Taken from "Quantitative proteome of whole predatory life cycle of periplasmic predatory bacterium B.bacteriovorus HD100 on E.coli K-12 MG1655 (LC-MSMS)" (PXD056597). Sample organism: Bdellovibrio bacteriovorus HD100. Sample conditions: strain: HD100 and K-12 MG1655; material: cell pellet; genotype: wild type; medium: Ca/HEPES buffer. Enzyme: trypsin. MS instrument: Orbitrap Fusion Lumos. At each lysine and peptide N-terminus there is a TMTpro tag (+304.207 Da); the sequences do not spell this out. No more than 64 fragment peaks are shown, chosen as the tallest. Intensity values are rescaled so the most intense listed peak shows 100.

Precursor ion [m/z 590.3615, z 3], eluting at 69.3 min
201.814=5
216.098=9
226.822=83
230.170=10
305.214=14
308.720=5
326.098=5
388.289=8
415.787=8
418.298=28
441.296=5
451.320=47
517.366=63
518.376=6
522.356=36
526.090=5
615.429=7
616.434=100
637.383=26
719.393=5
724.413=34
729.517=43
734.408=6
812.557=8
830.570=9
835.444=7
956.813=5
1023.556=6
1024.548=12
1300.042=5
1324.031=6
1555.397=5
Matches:
* LVVLTSQSDAK (99%)
Precursor error: +2.0 ppm
Share of listed intensity explained: 68%
Bond coverage: 9 of 10
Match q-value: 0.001
Residues whose order the peaks leave open: S6-Q7
Peak labels: 216.098 SQ internal, 305.214 cleaved tag, 418.298 b1, 451.320 y1, 517.366 b2, 522.356 y2, 616.434 b3, 637.383 y3, 724.413 y4, 729.517 b4, 812.557 b5-H2O, 830.570 b5, 835.444 y5-NH3